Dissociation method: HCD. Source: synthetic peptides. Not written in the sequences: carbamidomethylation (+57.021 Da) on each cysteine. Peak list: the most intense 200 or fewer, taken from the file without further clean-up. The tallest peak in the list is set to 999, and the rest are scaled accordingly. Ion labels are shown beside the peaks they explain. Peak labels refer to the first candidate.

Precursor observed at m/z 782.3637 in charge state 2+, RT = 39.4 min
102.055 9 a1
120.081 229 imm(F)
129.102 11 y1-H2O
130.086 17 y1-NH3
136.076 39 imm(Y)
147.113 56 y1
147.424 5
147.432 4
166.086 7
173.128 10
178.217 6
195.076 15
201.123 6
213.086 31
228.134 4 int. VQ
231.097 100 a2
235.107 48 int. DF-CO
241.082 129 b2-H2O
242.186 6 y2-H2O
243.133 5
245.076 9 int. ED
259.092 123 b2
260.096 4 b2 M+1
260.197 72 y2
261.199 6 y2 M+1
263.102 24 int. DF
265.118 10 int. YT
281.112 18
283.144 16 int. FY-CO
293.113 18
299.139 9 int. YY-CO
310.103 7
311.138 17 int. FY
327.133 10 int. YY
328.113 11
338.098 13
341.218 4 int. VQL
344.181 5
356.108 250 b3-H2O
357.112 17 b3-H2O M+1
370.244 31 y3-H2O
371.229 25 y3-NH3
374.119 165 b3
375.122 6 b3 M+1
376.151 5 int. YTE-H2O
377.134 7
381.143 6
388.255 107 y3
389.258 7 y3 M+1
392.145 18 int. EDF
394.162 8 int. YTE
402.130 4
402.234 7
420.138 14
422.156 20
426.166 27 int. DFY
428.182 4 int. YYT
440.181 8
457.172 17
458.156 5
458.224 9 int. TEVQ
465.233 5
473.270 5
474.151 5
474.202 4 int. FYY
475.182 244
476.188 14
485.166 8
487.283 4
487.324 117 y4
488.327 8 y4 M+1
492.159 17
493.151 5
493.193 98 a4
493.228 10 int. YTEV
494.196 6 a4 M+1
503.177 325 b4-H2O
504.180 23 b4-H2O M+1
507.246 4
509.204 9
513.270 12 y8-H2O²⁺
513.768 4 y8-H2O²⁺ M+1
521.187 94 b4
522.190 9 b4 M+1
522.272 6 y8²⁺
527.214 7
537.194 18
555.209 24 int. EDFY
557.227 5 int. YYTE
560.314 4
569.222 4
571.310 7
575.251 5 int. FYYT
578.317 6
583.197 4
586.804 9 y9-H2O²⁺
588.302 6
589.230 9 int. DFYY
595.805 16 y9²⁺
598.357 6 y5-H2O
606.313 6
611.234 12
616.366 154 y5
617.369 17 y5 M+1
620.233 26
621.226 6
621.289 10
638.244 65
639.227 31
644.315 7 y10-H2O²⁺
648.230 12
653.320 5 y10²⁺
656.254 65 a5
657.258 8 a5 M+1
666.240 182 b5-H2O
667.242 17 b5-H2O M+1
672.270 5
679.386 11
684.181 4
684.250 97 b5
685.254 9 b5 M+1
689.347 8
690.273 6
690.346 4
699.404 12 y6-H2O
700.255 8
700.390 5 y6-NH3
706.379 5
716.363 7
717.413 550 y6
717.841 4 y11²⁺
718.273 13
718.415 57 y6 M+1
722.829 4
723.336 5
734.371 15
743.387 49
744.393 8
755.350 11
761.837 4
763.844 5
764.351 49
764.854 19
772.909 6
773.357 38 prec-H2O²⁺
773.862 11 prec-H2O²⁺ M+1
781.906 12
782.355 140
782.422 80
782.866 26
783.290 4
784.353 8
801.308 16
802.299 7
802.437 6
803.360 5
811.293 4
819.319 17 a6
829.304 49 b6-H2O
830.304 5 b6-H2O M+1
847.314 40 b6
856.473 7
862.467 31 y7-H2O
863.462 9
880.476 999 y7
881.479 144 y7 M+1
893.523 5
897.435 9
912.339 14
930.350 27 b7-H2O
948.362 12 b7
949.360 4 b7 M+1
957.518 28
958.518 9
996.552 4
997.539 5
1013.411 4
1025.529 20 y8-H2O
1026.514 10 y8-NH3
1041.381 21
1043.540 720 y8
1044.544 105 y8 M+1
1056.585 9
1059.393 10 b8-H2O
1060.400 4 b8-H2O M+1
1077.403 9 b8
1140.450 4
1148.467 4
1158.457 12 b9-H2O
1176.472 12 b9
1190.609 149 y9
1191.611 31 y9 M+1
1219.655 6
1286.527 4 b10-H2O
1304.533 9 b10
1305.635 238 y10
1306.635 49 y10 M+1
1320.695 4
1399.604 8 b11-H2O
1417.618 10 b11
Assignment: EEDFYYTEVQLK, probability 0.99
Elemental formula: C72H102N14O25